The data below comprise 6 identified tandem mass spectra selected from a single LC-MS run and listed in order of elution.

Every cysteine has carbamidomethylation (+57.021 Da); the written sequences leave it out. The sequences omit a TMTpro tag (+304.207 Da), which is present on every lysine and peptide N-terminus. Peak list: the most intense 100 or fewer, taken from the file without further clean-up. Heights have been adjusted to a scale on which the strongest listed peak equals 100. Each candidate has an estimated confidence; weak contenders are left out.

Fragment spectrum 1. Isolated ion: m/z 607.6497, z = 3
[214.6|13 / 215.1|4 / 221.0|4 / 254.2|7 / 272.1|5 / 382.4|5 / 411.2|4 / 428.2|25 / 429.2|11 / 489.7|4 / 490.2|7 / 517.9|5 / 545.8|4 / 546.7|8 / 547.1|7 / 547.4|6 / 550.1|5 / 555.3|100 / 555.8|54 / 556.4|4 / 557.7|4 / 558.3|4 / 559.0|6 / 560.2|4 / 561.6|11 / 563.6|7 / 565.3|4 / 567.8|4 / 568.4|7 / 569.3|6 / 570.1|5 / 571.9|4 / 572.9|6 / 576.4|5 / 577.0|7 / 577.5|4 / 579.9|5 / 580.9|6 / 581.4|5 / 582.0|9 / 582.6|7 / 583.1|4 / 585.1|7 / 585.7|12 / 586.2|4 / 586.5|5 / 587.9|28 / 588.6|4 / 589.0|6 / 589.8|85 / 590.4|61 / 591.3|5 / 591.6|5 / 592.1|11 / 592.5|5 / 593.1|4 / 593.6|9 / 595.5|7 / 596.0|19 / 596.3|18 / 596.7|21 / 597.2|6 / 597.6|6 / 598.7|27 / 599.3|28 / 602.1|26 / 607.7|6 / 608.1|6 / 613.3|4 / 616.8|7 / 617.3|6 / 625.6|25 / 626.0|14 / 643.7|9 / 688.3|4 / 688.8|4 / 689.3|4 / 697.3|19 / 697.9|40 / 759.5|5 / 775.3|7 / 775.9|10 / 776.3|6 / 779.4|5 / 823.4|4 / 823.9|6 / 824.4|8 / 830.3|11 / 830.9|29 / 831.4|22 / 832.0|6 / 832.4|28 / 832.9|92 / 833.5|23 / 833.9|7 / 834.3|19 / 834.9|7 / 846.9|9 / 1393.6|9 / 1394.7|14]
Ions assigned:
428.2: y3
214.6: y3²⁺
558.3: y11²⁺
546.7: b8²⁺
596.7: b9²⁺
1393.6: b11
697.3: b11²⁺
775.3: b12²⁺
823.9: b13²⁺
254.2: y2-H2O
832.4: b5-H2O
Likeliest peptide: TYHGSGANVSDRPR
ID confidence: very likely
Source protein: Phytanoyl-CoA dioxygenase (KY5_6720, A0A291QJJ7)

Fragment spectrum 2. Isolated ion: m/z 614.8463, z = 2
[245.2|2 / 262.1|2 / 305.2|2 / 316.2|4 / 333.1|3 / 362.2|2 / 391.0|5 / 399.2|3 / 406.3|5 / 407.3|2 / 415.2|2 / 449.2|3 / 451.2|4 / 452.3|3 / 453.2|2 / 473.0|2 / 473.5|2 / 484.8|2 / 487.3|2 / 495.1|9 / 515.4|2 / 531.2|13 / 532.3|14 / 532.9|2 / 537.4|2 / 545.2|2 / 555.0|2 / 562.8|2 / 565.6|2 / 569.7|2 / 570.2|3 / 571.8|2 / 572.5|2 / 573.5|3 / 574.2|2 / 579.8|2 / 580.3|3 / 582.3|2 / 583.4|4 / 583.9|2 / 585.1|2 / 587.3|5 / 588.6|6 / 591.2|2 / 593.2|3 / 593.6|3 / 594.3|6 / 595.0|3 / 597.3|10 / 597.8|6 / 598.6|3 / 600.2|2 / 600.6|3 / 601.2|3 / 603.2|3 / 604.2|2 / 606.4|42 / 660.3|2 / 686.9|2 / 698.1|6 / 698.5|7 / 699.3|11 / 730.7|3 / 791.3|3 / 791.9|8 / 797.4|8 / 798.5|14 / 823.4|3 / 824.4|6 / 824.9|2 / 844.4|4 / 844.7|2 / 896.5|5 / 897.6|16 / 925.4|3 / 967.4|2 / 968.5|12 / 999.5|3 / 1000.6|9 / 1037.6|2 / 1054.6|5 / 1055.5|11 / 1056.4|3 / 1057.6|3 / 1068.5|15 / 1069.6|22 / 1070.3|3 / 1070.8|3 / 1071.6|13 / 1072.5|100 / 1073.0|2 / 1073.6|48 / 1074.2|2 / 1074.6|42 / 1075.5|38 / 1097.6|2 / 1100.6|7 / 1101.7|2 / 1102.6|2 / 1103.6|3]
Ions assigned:
262.1: y2
333.1: y3
531.2: y5
660.3: y6
823.4: y7
406.3: b1
797.4: b4
896.5: b5
967.4: b6
1054.6: b7
316.2: y3-NH3
407.3: b1 M+1
Likeliest peptide: TYEVVASR
ID confidence: very likely

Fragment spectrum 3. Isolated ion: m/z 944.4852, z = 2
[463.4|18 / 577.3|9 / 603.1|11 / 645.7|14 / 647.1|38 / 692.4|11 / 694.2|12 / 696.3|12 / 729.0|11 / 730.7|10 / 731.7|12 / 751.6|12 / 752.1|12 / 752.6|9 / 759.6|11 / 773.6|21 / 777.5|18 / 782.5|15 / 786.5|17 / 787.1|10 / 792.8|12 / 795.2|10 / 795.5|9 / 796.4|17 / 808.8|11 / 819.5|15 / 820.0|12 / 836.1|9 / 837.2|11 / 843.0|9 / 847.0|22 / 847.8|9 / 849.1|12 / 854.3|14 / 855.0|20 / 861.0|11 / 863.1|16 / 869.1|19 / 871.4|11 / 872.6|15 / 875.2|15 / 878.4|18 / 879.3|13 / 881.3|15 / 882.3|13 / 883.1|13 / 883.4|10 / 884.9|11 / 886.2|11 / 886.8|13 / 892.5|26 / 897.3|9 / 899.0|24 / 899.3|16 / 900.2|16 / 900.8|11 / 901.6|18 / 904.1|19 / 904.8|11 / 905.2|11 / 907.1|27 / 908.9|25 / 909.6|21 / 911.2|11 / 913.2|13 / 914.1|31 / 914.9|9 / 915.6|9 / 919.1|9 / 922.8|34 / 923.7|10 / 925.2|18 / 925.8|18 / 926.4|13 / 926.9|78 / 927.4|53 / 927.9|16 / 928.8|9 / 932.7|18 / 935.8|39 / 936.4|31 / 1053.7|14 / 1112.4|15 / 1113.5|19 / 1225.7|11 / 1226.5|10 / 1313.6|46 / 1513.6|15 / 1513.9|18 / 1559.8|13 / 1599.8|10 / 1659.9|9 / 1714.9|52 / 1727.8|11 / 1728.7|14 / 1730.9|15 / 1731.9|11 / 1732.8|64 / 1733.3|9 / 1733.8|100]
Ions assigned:
647.1: y5
1112.4: y9
1225.7: y10
463.4: b2
1053.7: b7
935.8: p-H2O²⁺
936.4: p-NH3²⁺
Likeliest peptide: ASLSLYNTSEEVDR
ID confidence: very likely
Source protein: cysteine desulfurase (KY5_2745, A0A291Q8G7)

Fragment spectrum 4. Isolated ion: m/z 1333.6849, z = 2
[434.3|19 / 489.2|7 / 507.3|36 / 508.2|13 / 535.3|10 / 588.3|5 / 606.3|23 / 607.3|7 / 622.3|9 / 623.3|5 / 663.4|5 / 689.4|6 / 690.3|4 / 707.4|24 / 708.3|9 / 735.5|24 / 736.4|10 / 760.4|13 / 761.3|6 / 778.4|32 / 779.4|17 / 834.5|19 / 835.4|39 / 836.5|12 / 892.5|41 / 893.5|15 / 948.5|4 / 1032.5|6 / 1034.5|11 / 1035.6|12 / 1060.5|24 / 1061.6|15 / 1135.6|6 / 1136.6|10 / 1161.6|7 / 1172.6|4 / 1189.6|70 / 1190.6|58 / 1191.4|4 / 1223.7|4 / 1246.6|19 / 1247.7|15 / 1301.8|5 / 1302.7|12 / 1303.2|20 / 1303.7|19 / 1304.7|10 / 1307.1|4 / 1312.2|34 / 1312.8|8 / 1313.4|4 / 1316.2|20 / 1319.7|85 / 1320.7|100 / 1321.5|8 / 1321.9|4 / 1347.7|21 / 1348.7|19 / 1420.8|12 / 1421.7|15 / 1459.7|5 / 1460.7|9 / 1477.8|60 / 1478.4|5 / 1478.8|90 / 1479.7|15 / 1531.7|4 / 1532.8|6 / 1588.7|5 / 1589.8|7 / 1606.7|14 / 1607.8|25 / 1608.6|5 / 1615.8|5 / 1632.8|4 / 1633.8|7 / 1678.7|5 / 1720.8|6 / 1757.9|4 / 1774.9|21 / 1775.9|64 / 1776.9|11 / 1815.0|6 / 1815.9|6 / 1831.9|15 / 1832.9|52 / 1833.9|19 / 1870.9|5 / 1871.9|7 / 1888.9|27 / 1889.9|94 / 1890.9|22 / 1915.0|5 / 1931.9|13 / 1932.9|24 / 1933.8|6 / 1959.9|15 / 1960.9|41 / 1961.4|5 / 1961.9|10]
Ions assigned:
622.3: y5
735.5: y6
834.5: y7
1034.5: y9
1135.6: y10
1319.7: y12
1420.8: y13
1477.8: y14
1606.7: y15
1774.9: y17
1831.9: y18
1888.9: y19
1959.9: y20
434.3: b1
535.3: b2
606.3: b3
707.4: b4
778.4: b5
835.4: b6
892.5: b7
1060.5: b9
1189.6: b10
1246.6: b11
1347.7: b12
1531.7: b14
1632.8: b15
1832.9: b17
1931.9: b18
489.2: y4-H2O
1301.8: y12-H2O
1302.7: y12-NH3
1459.7: y14-H2O
1460.7: y14-NH3
1588.7: y15-H2O
1589.8: y15-NH3
1757.9: y17-NH3
1870.9: y19-H2O
1871.9: y19-NH3
588.3: b3-H2O
689.4: b4-H2O
760.4: b5-H2O
1172.6: b10-NH3
1615.8: b15-NH3
1915.0: b18-NH3
1032.5: a9
1161.6: a10
507.3: y4 or a2
607.3: b3 M+1
708.3: b4 M+1
736.4: y6 M+1
761.3: b5-H2O M+1
779.4: b5 M+1
836.5: b6 M+1
893.5: b7 M+1
1061.6: b9 M+1
1190.6: b10 M+1
1247.7: b11 M+1
1348.7: b12 M+1
1833.9: b17 M+1
Likeliest peptide: ETATAGGPAEGTPSTSLVLDQFGR
ID confidence: near certain
Source protein: ATP-dependent Clp protease, ATP-binding subunit ClpC (KY5_4488, A0A291QDC0)

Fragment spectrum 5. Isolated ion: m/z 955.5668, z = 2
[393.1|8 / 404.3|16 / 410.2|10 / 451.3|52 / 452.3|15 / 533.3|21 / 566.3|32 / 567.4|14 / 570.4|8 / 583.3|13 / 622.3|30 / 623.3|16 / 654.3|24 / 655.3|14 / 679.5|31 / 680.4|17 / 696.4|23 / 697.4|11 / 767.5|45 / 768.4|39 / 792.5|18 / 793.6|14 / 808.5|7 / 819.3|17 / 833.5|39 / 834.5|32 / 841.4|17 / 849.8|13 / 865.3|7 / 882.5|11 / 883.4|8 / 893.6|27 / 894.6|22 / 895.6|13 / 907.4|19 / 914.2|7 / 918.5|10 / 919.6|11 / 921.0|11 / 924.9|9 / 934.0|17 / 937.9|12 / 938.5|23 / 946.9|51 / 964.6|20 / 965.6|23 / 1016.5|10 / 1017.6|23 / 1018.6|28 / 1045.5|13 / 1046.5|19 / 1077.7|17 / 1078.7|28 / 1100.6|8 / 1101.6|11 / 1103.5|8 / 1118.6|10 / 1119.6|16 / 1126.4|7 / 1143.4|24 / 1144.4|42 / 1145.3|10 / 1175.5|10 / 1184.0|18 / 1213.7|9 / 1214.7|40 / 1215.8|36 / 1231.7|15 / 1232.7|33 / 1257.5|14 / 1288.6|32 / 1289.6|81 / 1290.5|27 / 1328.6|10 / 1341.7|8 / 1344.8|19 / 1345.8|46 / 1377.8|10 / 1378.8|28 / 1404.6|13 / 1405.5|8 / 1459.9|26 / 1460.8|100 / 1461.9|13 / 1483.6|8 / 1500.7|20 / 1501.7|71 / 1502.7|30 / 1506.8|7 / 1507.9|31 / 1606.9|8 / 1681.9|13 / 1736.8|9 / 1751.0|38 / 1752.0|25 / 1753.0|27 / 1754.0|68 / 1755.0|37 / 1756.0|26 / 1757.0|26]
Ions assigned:
451.3: y1
566.3: y2
679.5: y3
792.5: y4
893.6: y5
964.6: y6
1077.7: y7
1214.7: y8
1377.8: y9
1506.8: y10
404.3: b1
533.3: b2
696.4: b3
833.5: b4
1017.6: b6
1118.6: b7
1231.7: b8
1344.8: b9
1459.9: b10
1100.6: b7-H2O
1213.7: b8-H2O
918.5: a5
946.9: p-H2O²⁺
452.3: y1 M+1
567.4: y2 M+1
680.4: y3 M+1
697.4: b3 M+1
1215.8: y8 M+1
Likeliest peptide: VEYHLATLIDK
ID confidence: near certain
Source protein: Putative membrane protein (KY5_2011c, A0A291Q5N9)

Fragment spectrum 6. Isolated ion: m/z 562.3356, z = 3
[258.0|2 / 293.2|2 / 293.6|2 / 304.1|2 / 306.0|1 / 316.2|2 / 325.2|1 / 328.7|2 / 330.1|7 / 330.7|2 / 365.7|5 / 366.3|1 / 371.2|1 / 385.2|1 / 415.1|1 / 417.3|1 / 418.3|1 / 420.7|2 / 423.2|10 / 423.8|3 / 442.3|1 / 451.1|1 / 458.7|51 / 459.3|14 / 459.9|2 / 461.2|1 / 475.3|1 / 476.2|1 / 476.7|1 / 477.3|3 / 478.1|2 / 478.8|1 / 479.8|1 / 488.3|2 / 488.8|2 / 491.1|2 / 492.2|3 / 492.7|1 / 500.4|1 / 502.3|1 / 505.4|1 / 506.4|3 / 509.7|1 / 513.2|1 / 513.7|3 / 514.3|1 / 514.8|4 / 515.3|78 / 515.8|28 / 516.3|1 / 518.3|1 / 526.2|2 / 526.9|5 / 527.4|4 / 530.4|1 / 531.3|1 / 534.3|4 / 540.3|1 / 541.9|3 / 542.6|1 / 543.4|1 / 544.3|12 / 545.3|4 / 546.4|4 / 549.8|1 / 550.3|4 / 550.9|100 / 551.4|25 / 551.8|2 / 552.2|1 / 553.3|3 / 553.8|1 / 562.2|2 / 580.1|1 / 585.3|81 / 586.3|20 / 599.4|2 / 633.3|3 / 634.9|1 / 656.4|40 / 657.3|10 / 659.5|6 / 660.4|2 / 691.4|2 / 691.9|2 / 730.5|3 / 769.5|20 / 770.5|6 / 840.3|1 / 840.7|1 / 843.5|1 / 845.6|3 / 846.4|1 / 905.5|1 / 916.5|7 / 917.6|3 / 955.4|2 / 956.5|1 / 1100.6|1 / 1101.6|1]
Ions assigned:
488.3: y4
585.3: y5
293.2: y5²⁺
656.4: y6
769.5: y7
955.4: y9
513.7: y10²⁺
546.4: b3
659.5: b4
730.5: b5
845.6: b6
423.2: b6²⁺
916.5: b7
458.7: b7²⁺
515.3: b8²⁺
550.9: b9²⁺
691.4: b12²⁺
506.4: b8-H2O²⁺
541.9: b9-H2O²⁺
586.3: y5 M+1
657.3: y6 M+1
660.4: b4 M+1
770.5: y7 M+1
917.6: b7 M+1
956.5: y9 M+1
Likeliest peptide: LAGIADALAPALER
ID confidence: near certain
Source protein: Transcriptional regulator, TetR family (KY5_7261c, A0A291QKP6)

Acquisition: Material from Streptomyces formicae was analysed. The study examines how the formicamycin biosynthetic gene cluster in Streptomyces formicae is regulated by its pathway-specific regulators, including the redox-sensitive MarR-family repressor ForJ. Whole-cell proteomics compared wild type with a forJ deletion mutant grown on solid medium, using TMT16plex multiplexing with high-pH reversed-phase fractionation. Experimental condition: material: whole-cell biomass; medium: SFM agar; time: 5 days growth. Protease used: trypsin. The spectra come from Orbitrap Eclipse, and fragmentation was by CID. The fragment scans are low resolution (about ±0.5 m/z).